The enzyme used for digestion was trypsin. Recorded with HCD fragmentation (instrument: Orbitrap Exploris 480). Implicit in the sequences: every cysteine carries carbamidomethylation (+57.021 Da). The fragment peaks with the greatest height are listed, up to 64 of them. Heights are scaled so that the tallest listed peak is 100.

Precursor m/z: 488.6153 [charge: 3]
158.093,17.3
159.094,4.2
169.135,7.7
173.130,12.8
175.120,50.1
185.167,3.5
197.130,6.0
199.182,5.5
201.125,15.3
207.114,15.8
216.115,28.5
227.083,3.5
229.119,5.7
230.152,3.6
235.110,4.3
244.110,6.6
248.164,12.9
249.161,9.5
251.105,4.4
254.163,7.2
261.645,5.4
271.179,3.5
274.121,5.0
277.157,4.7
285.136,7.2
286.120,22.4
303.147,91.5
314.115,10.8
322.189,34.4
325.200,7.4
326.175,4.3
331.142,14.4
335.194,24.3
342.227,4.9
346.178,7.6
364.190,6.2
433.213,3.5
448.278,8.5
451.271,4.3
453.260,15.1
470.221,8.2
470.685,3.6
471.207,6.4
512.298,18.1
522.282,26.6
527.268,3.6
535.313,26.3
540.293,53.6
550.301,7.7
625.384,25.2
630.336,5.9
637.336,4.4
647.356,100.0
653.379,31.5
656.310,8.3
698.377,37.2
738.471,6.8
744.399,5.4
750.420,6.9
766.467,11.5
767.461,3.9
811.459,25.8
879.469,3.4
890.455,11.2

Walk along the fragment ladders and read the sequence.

The precursor sits at m/z 488.6153 with charge 3+, so the neutral mass is 1462.824 Da.

The y series goes from the C-terminus, and its starting value is water plus a proton (19.018):
y2 248.164: +229.146 = a gap that fits K + T (order open)
y3 335.194: +87.030 = S
y4 448.278: +113.084 = L/I
y5 535.313: +87.035 = S
y6 698.377: +163.064 = Y
y7 811.459: +113.082 = L/I
MH+ - last y ion: 652.37 = a gap of unknown composition

b ladder as read from the N-terminus, with a proton (1.007) as the base:
b2 254.163: +253.156 = a gap that fits P + R (order open)
b3 325.200: +71.037 = A
b4 453.260: +128.060 = Q
b5 540.293: +87.033 = S
b6 653.379: +113.086 = L/I
b7 766.467: +113.088 = L/I

Combined: <253.156>AQSLLYSLS<229.146>. These steps give only the mass of each gap. L stands for leucine or isoleucine, which have the same mass.

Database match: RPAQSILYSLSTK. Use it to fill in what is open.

- RP: calculated 253.154, observed 253.156
- TK: calculated 229.143, observed 229.146
Peptide mass: 1462.814 Da (calculated).

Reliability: 99%
Marked peaks:
ion	m/z
y2	248.16
y3	335.19
y4	448.28
y5	535.31
y6	698.38
y7	811.46
b2	254.16
b3	325.20
b4	453.26
b5	540.29
b6	653.38
b7	766.47
y2-H2O	230.15
y3-H2O++	159.09
b5-H2O	522.28
b5-H2O++	261.65
a5	512.30
a6	625.38
a7	738.47
int. LYS-H2O	346.18
int. LYS	364.19